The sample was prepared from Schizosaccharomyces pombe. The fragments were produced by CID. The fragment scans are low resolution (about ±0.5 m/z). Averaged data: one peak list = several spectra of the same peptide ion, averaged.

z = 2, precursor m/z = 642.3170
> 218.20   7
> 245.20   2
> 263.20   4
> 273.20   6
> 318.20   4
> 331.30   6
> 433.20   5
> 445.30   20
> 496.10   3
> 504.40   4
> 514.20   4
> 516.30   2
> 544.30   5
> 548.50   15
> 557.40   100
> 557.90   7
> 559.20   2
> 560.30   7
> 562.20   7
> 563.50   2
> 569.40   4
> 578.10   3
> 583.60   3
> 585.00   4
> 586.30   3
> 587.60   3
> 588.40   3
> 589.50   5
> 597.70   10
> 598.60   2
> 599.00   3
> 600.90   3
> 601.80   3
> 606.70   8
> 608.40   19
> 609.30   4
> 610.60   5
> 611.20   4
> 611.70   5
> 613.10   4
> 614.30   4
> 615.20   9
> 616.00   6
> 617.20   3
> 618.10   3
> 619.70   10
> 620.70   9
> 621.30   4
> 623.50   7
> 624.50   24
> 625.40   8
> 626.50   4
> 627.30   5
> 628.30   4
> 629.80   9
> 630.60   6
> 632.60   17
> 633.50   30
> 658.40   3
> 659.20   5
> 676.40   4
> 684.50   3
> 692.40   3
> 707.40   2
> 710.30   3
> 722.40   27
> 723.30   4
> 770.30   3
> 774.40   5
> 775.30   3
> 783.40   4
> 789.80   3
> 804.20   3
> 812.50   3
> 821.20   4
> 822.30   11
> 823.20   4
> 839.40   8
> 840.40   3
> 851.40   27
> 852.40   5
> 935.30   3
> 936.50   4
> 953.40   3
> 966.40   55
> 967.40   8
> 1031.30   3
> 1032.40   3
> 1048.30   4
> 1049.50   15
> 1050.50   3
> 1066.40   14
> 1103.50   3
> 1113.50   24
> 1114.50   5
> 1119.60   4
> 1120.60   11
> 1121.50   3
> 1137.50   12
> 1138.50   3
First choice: GLFDENYNLAK
Conf.: near certain, 99%
PTMs: none
Monoisotopic mass: 1282.6194 Da
Matched intensity: 56%
Protein match: Probable NAD-specific glutamate dehydrogenase (gdh2, Q9USN5)
Peaks accounted for: y2+ at 218.20, b3+ at 318.20, y3+ at 331.30, b4+ at 433.20, y4+ at 445.30, b5-H2O+ at 544.30, y9++ at 557.40, b5+ at 562.20, y5+ at 608.40, y5+ M+1 at 609.30, parent-H2O++ at 633.50, b6-NH3+ at 659.20, y6+ at 722.40, y6+ M+1 at 723.30, b7-NH3+ at 822.30, b7-NH3+ M+1 at 823.20, b7+ at 839.40, b7+ M+1 at 840.40, y7+ at 851.40, y7+ M+1 at 852.40, b8-H2O+ at 935.30, b8+ at 953.40, y8+ at 966.40, y8+ M+1 at 967.40, b9-NH3+ at 1049.50, b9-NH3+ M+1 at 1050.50, b9+ at 1066.40, y9+ at 1113.50, y9+ M+1 at 1114.50, b10+ at 1137.50, b10+ M+1 at 1138.50